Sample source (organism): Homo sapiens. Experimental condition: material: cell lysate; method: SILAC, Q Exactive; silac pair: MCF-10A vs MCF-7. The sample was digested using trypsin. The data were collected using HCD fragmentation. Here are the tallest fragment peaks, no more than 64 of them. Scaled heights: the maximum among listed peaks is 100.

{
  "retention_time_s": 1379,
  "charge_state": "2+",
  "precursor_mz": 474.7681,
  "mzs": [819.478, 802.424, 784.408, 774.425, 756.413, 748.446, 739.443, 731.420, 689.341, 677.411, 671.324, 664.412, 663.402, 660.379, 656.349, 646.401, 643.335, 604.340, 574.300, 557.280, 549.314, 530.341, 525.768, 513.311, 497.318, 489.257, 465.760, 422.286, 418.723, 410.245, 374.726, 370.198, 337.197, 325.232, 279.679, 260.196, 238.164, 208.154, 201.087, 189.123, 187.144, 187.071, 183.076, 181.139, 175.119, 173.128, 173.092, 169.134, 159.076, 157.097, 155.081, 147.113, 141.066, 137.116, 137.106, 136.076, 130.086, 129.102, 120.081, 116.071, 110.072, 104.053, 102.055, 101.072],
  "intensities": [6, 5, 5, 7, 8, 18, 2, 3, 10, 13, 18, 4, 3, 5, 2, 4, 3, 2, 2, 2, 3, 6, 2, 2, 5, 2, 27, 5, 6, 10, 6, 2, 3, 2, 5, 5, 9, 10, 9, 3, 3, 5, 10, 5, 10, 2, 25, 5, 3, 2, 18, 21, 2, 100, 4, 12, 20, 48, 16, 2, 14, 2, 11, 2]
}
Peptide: EAAFRNIK
Confidence: near certain, 99%
Modified residues: none | Formula: C42H69N13O12 | Calculated mass: 947.5189 Da | Precursor mass error: +2.9 ppm | Order taken from the database: R5-N6
Interpreted peaks: [(102.055, "a1+"), (120.081, "immonium F"), (129.102, "y1-H2O+"), (130.086, "y1-NH3+"), (147.113, "y1+"), (173.092, "a2+"), (183.076, "b2-H2O+"), (201.087, "b2+"), (260.196, "y2+"), (374.726, "y6++"), (410.245, "y7++"), (465.760, "p-H2O++"), (489.257, "int. AFRN"), (513.311, "y4-NH3+"), (530.341, "y4+"), (557.280, "b5-H2O+"), (660.379, "y5-NH3+"), (671.324, "b6-H2O+"), (677.411, "y5+"), (689.341, "b6+"), (731.420, "y6-NH3+"), (748.446, "y6+"), (774.425, "a7+"), (784.408, "b7-H2O+"), (802.424, "b7+"), (819.478, "y7+")]